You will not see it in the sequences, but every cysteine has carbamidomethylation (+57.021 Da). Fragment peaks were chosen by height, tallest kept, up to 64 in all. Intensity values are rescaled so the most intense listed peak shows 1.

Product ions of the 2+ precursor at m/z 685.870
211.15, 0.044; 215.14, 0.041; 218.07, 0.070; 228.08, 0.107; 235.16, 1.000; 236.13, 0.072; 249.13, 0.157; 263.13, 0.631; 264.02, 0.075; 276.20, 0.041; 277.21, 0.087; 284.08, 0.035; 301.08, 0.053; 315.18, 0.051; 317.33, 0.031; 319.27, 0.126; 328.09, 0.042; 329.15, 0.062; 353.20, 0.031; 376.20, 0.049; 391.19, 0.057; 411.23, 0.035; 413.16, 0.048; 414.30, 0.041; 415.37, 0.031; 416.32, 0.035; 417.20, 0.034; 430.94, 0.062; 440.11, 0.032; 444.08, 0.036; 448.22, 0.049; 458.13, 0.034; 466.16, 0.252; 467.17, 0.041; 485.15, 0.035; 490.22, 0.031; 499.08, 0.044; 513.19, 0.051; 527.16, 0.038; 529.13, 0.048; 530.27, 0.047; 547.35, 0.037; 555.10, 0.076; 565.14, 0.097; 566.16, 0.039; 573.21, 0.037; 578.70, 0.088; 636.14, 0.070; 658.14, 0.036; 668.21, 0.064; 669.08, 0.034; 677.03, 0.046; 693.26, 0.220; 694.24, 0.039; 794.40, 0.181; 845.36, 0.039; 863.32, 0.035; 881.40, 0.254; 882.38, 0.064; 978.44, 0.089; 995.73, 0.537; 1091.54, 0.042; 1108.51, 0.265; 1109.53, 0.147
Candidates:
- VYLNSTGAVFTAK (secure)
PTMs: none | Chemical formula: C63H99N15O19 | Theoretical neutral mass: 1369.7242 Da | Share of listed intensity explained: 67%
Peak annotations: 218.07 [y2] | 319.27 [y3] | 466.16 [y4] | 565.14 [y5] | 693.26 [y7] | 794.40 [y8] | 881.40 [y9] | 995.73 [y10] | 1108.51 [y11] | 263.13 [b2] | 376.20 [b3] | 490.22 [b4] | 301.08 [y3-18] | 448.22 [y4-18] | 863.32 [y9-18] | 978.44 [y10-17] | 1091.54 [y11-17] | 235.16 [a2] | 467.17 [y4 13C] | 566.16 [y5 13C] | 694.24 [y7 13C] | 882.38 [y9 13C] | 1109.53 [y11 13C]

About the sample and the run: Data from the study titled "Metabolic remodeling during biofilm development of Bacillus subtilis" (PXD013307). The sample material stems from Bacillus subtilis subsp. subtilis NCIB 3610 = ATCC 6051 = DSM 10. Recorded for this sample: strain: NCIB 3610; material: pellicle biofilm cells; time: 28 h. Digested with trypsin. MS2 fragmentation method: HCD. Low-resolution MS/MS; allow 0.5 m/z on fragment masses.